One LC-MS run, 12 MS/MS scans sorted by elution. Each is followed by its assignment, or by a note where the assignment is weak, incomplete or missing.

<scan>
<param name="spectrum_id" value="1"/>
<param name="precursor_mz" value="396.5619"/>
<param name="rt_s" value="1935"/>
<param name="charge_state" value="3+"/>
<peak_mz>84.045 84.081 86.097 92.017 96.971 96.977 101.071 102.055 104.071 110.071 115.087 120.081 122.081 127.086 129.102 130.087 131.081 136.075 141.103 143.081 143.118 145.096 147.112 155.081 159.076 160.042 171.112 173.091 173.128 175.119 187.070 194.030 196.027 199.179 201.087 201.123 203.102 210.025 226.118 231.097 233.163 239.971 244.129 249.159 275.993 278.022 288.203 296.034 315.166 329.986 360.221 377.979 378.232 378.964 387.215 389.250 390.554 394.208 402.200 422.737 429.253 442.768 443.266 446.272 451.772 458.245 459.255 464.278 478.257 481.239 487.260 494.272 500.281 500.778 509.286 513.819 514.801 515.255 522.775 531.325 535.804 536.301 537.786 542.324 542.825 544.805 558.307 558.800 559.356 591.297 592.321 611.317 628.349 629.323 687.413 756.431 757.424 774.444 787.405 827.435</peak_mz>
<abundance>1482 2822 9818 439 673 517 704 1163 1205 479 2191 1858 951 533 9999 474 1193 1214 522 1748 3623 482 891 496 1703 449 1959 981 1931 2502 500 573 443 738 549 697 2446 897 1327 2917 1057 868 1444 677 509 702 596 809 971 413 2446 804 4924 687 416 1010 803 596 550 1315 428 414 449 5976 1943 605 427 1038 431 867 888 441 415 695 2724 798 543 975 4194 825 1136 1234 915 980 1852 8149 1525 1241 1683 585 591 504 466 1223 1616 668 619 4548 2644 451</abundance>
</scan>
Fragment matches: y1 = 175.119, y2 = 288.203, y3 = 389.250, y4 = 446.272, y5 = 559.356, y6 = 687.413, y7 = 774.444, y8++ = 451.772, y9++ = 509.286, y10++ = 544.805, b2 = 171.112, b6 = 629.323, b6++ = 315.166, y5-NH3 = 542.324, y7-H2O = 756.431, y7-NH3 = 757.424, y8-H2O++ = 442.768, y9-H2O++ = 500.281, y9-NH3++ = 500.778, y10-H2O++ = 535.804, b6-H2O = 611.317, a2 = 143.118, p-H2O+++ = 390.554, int ADKS = 402.200, imm. Q-NH3 = 84.045, imm. K-NH3 = 84.081, imm. L/I = 86.097, imm. Q = 101.071, y8-H2O++ M+1 = 443.266, y10-H2O++ M+1 = 536.301
Likeliest peptide: VADKSQIGTIR
Chance of being right: 99%
Molecular formula: C50H90N16O17; Explained intensity: 43%

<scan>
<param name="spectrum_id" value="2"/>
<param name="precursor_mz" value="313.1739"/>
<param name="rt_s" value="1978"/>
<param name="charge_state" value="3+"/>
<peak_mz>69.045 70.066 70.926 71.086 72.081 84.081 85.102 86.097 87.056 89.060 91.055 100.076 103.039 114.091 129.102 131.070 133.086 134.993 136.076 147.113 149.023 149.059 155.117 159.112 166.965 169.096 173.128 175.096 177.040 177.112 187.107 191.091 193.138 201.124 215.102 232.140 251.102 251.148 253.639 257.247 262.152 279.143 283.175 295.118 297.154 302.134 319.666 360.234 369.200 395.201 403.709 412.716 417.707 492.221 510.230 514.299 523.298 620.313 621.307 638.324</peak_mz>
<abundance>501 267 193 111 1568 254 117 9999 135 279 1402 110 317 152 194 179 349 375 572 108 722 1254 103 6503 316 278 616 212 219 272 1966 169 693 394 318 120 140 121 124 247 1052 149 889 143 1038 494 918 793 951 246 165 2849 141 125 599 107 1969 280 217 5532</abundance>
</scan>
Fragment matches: y1 = 147.113, y3 = 360.234, y4 = 523.298, y4++ = 262.152, y5 = 638.324, y5++ = 319.666, y6++ = 369.200, y7++ = 412.716, b2 = 201.124, y1-H2O = 129.102, y4-NH3++ = 253.639, y5-H2O = 620.313, y7-H2O++ = 403.709, a2 = 173.128, int SV-CO = 159.112, int SV-H2O = 169.096, int SV = 187.107, int VD = 215.102, int SVD = 302.134, int DYGR = 492.221, imm. V = 72.081, imm. K-NH3 = 84.081, imm. L/I = 86.097, imm. Y = 136.076
Likeliest peptide: LSVDYGRK
Chance of being right: 99%
Molecular formula: C41H68N12O13; Explained intensity: 75%; From protein: Tubulin alpha chain (PANT1444_LOCUS2143, A0A7S0E048)

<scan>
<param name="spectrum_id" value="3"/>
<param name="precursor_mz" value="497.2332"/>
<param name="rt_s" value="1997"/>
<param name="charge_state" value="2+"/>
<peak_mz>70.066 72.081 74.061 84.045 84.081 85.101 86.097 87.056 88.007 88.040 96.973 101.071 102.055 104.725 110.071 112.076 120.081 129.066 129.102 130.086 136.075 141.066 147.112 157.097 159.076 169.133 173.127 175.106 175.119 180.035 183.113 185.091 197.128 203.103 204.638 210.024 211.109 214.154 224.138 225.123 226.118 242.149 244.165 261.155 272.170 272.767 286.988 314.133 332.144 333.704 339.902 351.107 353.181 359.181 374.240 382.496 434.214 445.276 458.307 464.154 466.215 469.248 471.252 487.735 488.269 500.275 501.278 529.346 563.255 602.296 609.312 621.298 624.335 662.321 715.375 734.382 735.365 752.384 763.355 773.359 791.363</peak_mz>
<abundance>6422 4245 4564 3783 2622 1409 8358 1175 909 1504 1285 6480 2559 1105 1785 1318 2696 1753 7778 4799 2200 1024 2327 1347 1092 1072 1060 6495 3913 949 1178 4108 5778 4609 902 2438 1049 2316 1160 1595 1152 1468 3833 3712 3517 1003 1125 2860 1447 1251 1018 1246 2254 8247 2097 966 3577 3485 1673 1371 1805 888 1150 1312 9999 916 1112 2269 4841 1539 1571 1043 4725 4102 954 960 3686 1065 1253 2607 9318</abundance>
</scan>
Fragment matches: -
Likeliest peptide: unidentified

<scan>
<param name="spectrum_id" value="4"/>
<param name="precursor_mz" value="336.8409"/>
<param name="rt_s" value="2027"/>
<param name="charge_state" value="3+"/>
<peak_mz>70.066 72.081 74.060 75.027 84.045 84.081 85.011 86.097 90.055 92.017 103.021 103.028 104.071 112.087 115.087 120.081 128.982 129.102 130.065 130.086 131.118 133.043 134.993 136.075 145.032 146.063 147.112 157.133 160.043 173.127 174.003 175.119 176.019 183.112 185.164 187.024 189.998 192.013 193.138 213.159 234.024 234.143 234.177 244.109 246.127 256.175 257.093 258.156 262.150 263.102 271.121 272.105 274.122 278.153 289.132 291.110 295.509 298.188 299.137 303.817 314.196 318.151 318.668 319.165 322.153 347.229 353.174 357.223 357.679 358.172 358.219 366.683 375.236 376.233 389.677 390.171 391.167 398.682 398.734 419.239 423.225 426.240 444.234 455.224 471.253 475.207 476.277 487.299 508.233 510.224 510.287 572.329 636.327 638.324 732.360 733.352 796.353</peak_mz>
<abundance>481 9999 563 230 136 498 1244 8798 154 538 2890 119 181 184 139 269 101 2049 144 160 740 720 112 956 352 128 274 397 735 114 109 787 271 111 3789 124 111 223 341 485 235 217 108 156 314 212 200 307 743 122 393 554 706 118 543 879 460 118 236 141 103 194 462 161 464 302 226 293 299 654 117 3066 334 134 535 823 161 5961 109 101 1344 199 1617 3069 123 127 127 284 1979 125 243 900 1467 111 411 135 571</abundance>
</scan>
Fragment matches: y1 = 175.119, y2 = 322.153, y3 = 508.233, y4 = 636.327, y4++ = 318.668, y5 = 796.353, y5++ = 398.682, y6++ = 455.224, y6+++ = 303.817, b2 = 213.159, y2-CH4SO = 258.156, y3-CH4SO = 444.234, y4-CH4SO = 572.329, y5-CH4SO = 732.360, y5-CH4SO++ = 366.683, y5-NH3++ = 390.171, y6-CH4SO++ = 423.225, a2 = 185.164, int IC[Carbamidomethyl]-CO = 246.127, int IC[Carbamidomethyl] = 274.122, int C[Carbamidomethyl]K = 289.132, int C[Carbamidomethyl]KW = 475.207, imm. V = 72.081, imm. K-NH3 = 84.081, imm. L/I = 86.097, imm. R-NH3 = 112.087, imm. C(cam) = 133.043
Likeliest peptide: VIC[Carbamidomethyl]KWM[Oxidation]R
Chance of being right: 95%
Molecular formula: C44H73N13O10S2; Explained intensity: 67%

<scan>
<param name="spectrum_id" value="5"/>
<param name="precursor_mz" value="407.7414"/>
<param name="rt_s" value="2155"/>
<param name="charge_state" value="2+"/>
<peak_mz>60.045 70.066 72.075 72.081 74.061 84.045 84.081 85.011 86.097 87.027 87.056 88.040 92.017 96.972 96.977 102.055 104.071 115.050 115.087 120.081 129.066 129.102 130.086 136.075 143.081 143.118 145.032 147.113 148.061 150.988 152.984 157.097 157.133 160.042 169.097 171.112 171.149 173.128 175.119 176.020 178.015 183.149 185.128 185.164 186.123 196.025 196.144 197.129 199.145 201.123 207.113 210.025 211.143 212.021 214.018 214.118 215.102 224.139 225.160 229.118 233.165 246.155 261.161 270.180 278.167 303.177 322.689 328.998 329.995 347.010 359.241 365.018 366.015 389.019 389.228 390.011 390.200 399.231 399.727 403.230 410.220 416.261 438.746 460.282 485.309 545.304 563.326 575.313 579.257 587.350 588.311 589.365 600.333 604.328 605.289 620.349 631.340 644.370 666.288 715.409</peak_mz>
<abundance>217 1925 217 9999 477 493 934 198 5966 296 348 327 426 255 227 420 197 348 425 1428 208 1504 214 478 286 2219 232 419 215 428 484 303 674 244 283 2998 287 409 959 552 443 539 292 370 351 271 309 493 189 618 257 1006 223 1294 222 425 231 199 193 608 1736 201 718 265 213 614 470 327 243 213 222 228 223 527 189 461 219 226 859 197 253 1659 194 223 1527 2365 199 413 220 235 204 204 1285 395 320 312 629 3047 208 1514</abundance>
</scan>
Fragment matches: y1 = 175.119, y2 = 303.177, y3 = 416.261, y4 = 545.304, y5 = 644.370, y5++ = 322.689, y6 = 715.409, b2 = 171.112, b3 = 270.180, a2 = 143.118, int VE-CO = 201.123, int VE = 229.118, imm. V = 72.081, imm. E-H2O = 84.045, imm. L/I = 86.097, imm. E = 102.055
Likeliest peptide: VAVEIQR
Chance of being right: 85%
Next best: none of these (15%)
Molecular formula: C35H63N11O11; Explained intensity: 48%; From protein: Cyclic nucleotide-binding domain-containing protein (PANT1444_LOCUS12084, A0A7S0ER39)

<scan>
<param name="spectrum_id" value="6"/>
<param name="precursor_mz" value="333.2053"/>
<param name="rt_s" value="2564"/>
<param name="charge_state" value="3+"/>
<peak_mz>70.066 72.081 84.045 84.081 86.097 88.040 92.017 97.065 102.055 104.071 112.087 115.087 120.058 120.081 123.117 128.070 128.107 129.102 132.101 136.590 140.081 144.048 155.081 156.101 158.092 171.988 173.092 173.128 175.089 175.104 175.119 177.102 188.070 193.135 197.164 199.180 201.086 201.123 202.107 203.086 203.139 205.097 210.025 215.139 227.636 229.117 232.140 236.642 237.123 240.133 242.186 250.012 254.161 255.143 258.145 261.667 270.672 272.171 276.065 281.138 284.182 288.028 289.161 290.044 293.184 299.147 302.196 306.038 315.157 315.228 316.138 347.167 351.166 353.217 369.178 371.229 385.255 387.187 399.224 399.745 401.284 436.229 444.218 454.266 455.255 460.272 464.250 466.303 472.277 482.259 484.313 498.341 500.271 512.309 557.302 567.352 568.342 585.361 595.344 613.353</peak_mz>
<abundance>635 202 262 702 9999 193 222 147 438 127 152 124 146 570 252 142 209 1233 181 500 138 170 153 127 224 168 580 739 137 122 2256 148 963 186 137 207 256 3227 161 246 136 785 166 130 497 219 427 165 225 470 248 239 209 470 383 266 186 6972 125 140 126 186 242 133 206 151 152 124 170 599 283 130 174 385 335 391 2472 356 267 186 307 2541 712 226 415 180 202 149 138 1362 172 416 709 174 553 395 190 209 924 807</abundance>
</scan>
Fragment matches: y1 = 175.119, y2 = 272.171, y2++ = 136.590, y3 = 385.255, y4 = 498.341, b2 = 201.123, b3 = 258.145, b4 = 387.187, b5 = 500.271, b6 = 613.353, y1-NH3 = 158.092, y2-H2O = 254.161, y2-NH3 = 255.143, b3-H2O = 240.133, b4-H2O = 369.178, b5-H2O = 482.259, b6-H2O = 595.344, a2 = 173.128, a5 = 472.277, a6 = 585.361, imm. P = 70.066, imm. E-H2O = 84.045, imm. L/I = 86.097, imm. E = 102.055, imm. R-NH3 = 112.087
Likeliest peptide: SLGELLLPR
Chance of being right: 65%
Next best: SLGELLPLR (10%); none of these (25%)
The peaks leave doubt about the order of one residue pair.

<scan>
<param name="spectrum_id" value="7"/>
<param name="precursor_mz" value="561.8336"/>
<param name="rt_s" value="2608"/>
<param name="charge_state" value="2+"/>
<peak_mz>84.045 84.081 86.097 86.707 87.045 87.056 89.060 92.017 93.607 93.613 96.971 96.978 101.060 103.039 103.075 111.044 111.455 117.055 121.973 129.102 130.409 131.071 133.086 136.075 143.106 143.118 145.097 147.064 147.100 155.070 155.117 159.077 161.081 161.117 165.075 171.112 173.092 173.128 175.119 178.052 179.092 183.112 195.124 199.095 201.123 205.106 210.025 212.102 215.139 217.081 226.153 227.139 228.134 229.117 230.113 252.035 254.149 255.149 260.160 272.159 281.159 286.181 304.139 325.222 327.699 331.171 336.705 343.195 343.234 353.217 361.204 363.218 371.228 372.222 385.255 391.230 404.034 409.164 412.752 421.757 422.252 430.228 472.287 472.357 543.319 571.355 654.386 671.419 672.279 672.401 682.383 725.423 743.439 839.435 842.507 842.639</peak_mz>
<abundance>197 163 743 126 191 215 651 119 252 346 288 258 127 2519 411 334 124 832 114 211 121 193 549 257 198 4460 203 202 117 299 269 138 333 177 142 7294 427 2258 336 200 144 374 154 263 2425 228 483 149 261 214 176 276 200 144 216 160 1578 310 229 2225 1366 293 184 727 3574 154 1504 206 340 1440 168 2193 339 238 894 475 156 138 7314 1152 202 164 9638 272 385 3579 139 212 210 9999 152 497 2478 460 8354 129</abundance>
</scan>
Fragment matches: -
Likeliest peptide: no peptide assigned

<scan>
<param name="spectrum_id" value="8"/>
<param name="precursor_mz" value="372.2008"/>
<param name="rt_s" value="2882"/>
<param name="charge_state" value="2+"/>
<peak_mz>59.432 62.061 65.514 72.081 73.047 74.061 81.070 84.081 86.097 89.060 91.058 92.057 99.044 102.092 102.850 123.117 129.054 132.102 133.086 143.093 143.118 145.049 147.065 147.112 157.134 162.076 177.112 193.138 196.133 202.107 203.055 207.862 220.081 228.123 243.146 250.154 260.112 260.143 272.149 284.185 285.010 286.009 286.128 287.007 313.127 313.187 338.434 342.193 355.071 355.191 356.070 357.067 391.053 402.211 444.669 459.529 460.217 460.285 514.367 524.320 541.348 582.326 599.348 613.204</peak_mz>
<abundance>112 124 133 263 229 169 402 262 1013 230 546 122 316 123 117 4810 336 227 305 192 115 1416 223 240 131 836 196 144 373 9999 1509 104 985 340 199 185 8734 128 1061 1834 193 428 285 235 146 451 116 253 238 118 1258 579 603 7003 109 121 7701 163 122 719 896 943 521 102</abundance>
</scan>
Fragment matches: -
Likeliest peptide: none found

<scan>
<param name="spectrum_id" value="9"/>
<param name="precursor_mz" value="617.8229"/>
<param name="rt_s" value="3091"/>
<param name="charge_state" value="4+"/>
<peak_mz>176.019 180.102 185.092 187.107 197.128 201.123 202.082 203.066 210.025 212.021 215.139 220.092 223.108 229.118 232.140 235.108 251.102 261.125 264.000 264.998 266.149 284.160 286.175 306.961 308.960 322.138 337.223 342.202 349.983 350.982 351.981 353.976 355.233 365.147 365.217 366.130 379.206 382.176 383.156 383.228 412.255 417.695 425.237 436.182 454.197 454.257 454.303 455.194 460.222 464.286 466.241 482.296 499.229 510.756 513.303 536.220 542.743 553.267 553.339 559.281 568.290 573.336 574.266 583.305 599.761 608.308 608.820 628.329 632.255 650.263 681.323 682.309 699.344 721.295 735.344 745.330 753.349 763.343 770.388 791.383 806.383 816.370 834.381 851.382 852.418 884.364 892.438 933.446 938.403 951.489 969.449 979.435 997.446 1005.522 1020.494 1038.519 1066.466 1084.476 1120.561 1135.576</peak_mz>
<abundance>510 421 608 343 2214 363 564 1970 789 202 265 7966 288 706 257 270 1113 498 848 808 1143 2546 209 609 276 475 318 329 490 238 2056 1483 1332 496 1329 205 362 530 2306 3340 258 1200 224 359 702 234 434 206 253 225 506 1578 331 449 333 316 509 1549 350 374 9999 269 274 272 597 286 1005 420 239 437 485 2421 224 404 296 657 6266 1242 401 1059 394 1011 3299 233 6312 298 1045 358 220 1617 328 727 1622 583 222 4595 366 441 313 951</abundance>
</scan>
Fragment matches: -
Likeliest peptide: no confident match

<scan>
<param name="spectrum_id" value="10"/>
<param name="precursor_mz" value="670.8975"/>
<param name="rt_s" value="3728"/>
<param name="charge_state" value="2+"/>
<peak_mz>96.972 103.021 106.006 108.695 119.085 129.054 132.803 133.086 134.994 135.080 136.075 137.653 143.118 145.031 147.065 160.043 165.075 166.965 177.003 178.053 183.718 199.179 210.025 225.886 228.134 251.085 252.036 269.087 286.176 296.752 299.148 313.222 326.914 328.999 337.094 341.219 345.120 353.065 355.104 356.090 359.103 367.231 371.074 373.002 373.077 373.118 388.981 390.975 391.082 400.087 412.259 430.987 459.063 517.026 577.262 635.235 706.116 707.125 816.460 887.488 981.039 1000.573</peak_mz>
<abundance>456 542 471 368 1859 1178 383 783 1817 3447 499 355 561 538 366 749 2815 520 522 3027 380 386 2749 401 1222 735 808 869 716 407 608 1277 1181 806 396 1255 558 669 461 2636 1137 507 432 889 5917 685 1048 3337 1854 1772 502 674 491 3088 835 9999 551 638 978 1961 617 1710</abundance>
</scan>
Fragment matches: -
Likeliest peptide: unknown

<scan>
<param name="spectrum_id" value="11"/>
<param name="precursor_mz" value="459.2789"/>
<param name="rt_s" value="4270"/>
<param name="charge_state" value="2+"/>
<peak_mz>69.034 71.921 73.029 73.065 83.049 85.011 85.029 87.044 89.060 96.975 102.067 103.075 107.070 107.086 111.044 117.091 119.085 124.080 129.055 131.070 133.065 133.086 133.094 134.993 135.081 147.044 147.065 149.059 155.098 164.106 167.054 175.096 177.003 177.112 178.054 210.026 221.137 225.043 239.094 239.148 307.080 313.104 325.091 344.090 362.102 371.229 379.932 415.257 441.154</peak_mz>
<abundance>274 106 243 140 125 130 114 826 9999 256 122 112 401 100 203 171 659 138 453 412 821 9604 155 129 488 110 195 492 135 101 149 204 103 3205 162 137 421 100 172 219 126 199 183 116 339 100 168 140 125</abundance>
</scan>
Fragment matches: -
Likeliest peptide: no confident match

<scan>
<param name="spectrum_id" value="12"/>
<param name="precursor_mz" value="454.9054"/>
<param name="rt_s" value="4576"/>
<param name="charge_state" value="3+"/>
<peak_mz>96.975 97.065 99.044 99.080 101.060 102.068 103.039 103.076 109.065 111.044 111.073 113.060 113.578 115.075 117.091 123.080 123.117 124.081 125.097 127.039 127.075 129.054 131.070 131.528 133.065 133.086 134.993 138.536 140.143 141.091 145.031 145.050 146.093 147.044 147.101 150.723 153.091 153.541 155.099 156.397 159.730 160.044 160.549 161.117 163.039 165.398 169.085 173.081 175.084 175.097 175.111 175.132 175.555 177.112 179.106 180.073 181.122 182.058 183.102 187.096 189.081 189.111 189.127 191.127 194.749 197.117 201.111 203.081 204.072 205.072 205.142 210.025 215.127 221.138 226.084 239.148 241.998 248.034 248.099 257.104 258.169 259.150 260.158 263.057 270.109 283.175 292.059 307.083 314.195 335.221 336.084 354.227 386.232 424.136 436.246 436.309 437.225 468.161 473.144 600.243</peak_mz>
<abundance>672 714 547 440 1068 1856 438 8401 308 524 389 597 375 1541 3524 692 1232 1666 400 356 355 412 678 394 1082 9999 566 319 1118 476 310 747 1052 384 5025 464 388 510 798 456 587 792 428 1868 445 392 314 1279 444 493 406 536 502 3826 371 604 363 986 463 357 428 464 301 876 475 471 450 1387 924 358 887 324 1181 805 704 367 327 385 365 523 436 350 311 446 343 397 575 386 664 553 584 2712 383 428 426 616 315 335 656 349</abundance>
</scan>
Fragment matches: -
Likeliest peptide: unidentified

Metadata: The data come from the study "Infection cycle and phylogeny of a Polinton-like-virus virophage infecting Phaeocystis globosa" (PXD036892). The protease used was trypsin. The peptide ions were fragmented by HCD.